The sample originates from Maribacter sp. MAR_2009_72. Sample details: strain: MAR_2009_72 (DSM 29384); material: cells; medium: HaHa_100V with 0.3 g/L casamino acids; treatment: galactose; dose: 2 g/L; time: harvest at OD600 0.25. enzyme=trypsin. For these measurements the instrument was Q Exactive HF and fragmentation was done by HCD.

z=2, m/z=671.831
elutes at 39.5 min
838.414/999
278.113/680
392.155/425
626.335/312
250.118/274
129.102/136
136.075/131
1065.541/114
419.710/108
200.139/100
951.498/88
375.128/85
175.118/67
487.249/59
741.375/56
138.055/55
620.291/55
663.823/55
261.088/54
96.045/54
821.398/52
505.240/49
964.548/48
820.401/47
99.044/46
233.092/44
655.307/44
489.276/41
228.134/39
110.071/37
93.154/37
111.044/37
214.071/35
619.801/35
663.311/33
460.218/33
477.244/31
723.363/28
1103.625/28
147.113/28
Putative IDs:
1. NYNIPDHTVNR	99%
PTMs: none; Formula: C57H87N19O19; Monoisotopic mass: 1341.6426 Da; Matched intensity: 79%; Cleavages seen: 6 of 10; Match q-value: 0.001; Precursor neutral mass: 1341.647 Da
Annotation: 110.071 = immonium H, 136.075 = immonium Y, 175.118 = y1, 200.139 = internal NI-CO, 228.134 = internal NI, 250.118 = a2, 261.088 = b2-NH3, 278.113 = b2, 375.128 = b3-NH3, 392.155 = b3, 419.710 = y7²⁺, 477.244 = a4, 489.276 = y4, 505.240 = b4, 626.335 = y5, 663.311 = precursor-NH3²⁺, 820.401 = y7-H2O, 838.414 = y7, 951.498 = y8, 1065.541 = y9